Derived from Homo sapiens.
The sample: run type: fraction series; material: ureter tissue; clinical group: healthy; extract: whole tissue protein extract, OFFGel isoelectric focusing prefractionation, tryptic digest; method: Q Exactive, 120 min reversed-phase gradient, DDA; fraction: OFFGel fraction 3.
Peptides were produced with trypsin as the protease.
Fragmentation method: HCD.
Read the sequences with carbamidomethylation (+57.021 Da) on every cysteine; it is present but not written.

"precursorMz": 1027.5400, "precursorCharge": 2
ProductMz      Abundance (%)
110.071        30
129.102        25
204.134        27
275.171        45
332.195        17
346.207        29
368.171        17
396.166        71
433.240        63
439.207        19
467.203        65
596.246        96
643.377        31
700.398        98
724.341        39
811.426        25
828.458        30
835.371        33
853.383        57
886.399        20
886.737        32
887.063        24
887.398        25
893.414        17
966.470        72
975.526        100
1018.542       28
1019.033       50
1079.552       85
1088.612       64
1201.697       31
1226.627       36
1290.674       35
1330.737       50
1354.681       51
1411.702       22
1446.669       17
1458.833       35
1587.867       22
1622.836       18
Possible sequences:
  [Gln->pyro-Glu]-QFHAEKEIIFQGPISAAGK - 0.99
Formula: C95H144N24O27; Monoisotopic mass: 2053.0633 Da; Precursor mass error: +1.1 ppm; Backbone bonds with an ion: 14 of 18; Organism: Homo sapiens; Order taken from the database: Q1-H3, P13-I14, G18-K19
Fragment annotation: 204.134 = y2, 275.171 = y3, 346.207 = y4, 433.240 = y5, 643.377 = y7, 700.398 = y8, 828.458 = y9, 975.526 = y10, 1088.612 = y11, 1201.697 = y12, 1330.737 = y13, 1458.833 = y14, 1587.867 = y15, 396.166 = b3, 467.203 = b4, 596.246 = b5, 724.341 = b6, 853.383 = b7, 966.470 = b8, 1079.552 = b9, 1226.627 = b10, 1354.681 = b11, 1411.702 = b12, 811.426 = b14^2+, 129.102 = y1-H2O, 835.371 = b7-H2O, 368.171 = a3, 439.207 = a4, 1018.542 = precursor-H2O^2+, 1019.033 = precursor-NH3^2+, 110.071 = imm H